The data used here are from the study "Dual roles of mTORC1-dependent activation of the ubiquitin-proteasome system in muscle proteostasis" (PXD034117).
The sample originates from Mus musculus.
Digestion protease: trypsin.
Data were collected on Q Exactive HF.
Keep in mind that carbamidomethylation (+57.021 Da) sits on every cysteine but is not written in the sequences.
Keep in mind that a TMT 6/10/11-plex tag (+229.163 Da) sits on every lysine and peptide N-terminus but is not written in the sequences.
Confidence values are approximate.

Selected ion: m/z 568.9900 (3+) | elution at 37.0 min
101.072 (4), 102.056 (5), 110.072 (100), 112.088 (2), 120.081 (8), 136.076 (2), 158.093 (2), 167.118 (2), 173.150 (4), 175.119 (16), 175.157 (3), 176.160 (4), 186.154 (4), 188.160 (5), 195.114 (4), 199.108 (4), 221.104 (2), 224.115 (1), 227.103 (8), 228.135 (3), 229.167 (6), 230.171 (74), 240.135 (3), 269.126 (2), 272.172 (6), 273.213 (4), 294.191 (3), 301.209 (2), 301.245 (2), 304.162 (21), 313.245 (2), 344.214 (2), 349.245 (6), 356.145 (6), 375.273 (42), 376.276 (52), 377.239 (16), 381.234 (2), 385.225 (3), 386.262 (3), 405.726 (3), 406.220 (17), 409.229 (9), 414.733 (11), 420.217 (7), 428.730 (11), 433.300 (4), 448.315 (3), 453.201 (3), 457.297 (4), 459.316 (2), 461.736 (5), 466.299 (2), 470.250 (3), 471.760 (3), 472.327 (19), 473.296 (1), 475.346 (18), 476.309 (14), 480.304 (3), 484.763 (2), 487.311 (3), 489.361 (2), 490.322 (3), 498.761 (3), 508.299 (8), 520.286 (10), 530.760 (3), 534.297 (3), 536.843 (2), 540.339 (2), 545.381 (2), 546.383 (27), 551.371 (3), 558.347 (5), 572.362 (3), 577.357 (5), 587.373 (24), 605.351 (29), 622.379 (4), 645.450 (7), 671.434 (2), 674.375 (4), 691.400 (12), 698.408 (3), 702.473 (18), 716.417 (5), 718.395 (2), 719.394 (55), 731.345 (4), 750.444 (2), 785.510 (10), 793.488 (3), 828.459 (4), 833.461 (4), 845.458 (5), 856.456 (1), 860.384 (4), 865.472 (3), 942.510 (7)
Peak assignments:
110.07,H immonium
230.17,whole tag
719.39,b4
376.28,y1
605.35,b3
546.38,y3
475.35,y2
702.47,y5
377.24,b1
476.31,b2
691.40,a4
428.73,b5++
785.51,y6-CH4SO
120.08,F immonium
420.22,b5-NH3++
645.45,y4
349.25,a1
577.36,a3
102.06,E immonium
828.46,a5
448.32,a2
228.14,int. GVA
530.76,b7++
856.46,b5
Top hit: FVENHM[+15.9949]GVAVK
Reliability: secure, 99%
Mods: oxidation on M6
Chemical formula: C71[13C]8H127N17[15N]2O20S
Error: +2.8 ppm
Explained intensity: 55%
Bonds covered: 10 of 10
Protein: Adenylosuccinate synthetase isozyme 1 (Adss1, P28650)
Residues: 432-442
Observed mass: 1703.948 Da
Residues whose order the peaks leave open: none